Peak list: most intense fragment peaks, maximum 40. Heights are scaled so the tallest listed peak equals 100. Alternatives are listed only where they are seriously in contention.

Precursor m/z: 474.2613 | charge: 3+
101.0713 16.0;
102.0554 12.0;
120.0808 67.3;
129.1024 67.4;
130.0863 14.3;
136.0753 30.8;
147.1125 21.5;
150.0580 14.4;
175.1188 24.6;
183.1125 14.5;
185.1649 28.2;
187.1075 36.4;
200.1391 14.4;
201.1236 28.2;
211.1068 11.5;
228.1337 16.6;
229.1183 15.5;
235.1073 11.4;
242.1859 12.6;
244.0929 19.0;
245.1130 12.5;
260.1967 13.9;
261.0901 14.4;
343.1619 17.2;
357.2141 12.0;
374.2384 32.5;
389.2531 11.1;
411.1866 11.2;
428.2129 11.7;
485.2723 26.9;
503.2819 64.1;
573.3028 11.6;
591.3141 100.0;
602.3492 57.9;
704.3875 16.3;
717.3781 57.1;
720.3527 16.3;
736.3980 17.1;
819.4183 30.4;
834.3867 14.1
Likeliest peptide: KLFSDLDVENLK [secure]
Intensity explained: 72%; Backbone bonds with an ion: 9 of 11; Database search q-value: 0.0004; Measured neutral mass: 1419.762 Da; Stretches of unproven order: K1-L2, S4-D5
Marked peaks: 102.0554 = imm(E), 120.0808 = imm(F), 129.1024 = y1-H2O, 130.0863 = y1-NH3, 147.1125 = y1, 200.1391 = int. NL-CO, 201.1236 = int. DL-CO, 228.1337 = int. NL, 229.1183 = int. DL, 235.1073 = int. FS, 242.1859 = b2, 244.0929 = int. EN, 260.1967 = y2, 343.1619 = int. VEN, 357.2141 = y3-NH3, 374.2384 = y3, 389.2531 = b3, 485.2723 = y4-H2O, 503.2819 = y4, 573.3028 = b5-H2O, 591.3141 = b5, 602.3492 = y5, 717.3781 = y6, 819.4183 = b7

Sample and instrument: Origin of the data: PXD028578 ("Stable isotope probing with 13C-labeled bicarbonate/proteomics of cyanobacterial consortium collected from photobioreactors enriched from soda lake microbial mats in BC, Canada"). The sample under study is from Phormidium sp. OSCR. Experimental condition: material: cell pellet; treatment: 13C-bicarbonate (2% 13C); setting: stirred photobioreactor, 16:8 h light:dark. Peptides were generated by digestion with trypsin. Tandem mass spectra were obtained on Q Exactive by means of HCD fragmentation.